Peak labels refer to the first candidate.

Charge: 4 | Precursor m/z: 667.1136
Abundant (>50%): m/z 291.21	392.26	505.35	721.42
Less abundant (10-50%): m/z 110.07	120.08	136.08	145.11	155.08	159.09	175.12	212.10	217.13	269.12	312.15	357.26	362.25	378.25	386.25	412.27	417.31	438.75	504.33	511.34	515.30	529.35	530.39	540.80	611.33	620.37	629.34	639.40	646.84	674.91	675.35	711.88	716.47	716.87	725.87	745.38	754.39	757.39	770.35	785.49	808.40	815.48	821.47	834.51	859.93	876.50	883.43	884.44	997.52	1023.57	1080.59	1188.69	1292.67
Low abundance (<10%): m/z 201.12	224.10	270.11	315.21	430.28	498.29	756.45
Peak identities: {"291.21": "y1", "392.26": "y2", "505.35": "y3", "620.37": "y4", "721.42": "y5", "834.51": "y6", "417.31": "b1", "530.39": "b2", "716.47": "b3", "876.50": "b4", "438.75": "b4++", "1023.57": "b5", "1080.59": "b6", "540.80": "b6++", "1292.67": "b8", "646.84": "b8++", "675.35": "b9++", "725.87": "b10++", "754.39": "b11++", "859.93": "b13++", "716.87": "b10-H2O++", "745.38": "b11-H2O++", "155.08": "int. GP", "212.10": "int. PN", "269.12": "int. GPN", "270.11": "int. GPD", "120.08": "immonium F", "159.09": "immonium W", "145.11": "whole tag"}
Candidates:
  [iTRAQ4plex]-K[iTRAQ4plex]IWC[Carbamidomethyl]FGPDGTGPNILTDITK[iTRAQ4plex] | near certain, 99%
Mods: an iTRAQ 4-plex tag on the N-terminus, an iTRAQ 4-plex tag on K1, carbamidomethylation on C4 and an iTRAQ 4-plex tag on K20; Molecular formula: C113[13C]9H193N28[15N]3O33S; Calculated mass: 2664.4311 Da; Precursor error: -2.2 ppm; Matched intensity: 63%; Bond coverage: 17 of 19; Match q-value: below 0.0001; Source protein: Elongation factor 2 (Eef2, P58252); Observed mass: 2664.425 Da

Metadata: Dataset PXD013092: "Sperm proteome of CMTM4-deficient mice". Sampled organism(s): Mus musculus. Conditions of this sample: material: sperm; itraq mix: Cmtm4 knockout and wild type. Cleavage enzyme: trypsin. Spectra from Q Exactive.